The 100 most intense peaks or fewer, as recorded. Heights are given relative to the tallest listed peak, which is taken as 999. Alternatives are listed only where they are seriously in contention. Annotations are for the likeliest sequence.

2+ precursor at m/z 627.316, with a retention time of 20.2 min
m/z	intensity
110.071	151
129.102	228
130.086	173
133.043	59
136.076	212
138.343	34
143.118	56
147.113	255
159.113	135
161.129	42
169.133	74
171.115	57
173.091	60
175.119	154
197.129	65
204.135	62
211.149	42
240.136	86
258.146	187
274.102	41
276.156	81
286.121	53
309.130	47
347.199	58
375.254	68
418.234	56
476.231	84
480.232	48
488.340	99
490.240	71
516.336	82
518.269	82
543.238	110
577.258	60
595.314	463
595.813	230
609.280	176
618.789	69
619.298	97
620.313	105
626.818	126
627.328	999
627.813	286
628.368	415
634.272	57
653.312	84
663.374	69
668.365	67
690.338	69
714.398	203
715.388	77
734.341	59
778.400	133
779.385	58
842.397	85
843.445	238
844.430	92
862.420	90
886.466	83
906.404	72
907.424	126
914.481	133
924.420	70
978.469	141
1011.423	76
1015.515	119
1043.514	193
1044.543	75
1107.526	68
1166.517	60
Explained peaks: 147.113 (y1) | 276.156 (y2) | 347.199 (y3) | 476.231 (y4) | 516.336 (b4) | 663.374 (b5) | 778.400 (b6) | 907.424 (b7) | 978.469 (b8) | 1107.526 (b9) | 129.102 (y1-H2O) | 130.086 (y1-NH3) | 258.146 (y2-H2O) | 714.398 (b6-CH4SO) | 843.445 (b7-CH4SO) | 914.481 (b8-CH4SO) | 375.254 (a3) | 488.340 (a4) | 595.314 (p-CH4SO^2) | 618.789 (p-NH3^2) | 595.813 (p-CH4SO^2 13C)
Candidate sequences:
#1 RVFIM[Oxidation]DEAEK - very high
Mods: oxidation on M5 | Molecular formula: C54H88N14O18S | Monoisotopic mass: 1252.6122 Da | Share of listed intensity explained: 36% | Bond coverage: 6 of 9 | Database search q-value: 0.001 | Order taken from the database: R1-I4

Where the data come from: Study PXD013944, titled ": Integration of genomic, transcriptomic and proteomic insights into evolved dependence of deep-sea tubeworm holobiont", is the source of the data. Conditions of this sample: organism: Paraescarpia echinospica with endosymbiont; material: trophosome; setting: deep-sea cold seep. Protein digestion was performed with trypsin. Instrument used: LTQ Orbitrap.